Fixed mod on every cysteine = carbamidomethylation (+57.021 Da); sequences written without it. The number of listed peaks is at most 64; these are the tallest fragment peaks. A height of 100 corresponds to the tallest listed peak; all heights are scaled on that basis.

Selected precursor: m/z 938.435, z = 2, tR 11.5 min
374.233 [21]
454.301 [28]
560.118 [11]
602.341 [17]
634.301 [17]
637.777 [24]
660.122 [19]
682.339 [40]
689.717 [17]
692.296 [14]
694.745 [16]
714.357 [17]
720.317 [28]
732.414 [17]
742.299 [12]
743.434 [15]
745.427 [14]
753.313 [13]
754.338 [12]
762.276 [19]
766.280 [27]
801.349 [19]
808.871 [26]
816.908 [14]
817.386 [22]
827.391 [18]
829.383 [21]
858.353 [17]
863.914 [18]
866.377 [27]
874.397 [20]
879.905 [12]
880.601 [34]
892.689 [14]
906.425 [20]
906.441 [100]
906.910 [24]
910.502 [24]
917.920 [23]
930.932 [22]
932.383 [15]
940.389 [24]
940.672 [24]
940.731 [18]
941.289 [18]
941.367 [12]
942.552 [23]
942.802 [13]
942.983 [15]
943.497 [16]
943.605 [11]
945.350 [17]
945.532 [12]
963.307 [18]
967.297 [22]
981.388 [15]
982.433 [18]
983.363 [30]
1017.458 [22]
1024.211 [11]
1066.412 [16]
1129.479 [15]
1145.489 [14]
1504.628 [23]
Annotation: [(374.233, "y3"), (602.341, "y5"), (637.777, "b11++"), (714.357, "y6-NH3"), (753.313, "b7"), (816.908, "y13++"), (817.386, "b8-CH4SO"), (874.397, "y14++"), (906.441, "precursor-CH4SO++"), (982.433, "b9"), (1145.489, "b10")]
Proposed peptides:
- AGDKPHM(+15.99)QTYEIDLNK, strong
Modified residues: oxidation on M7
Calculated mass: 1874.8833 Da
Explained intensity: 22%
Bond coverage: 7 of 15
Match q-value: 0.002
Neutral mass: 1874.855 Da
Order not fixed by the main ion series: A1-G2, K4-M7, Q8-T9, I12-D13, L14-K16

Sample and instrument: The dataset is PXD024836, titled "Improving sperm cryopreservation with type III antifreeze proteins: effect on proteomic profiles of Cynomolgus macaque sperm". The sample: organism: Macaca fascicularis; material: sperm. Digestion: trypsin. Data acquired on timsTOF Pro.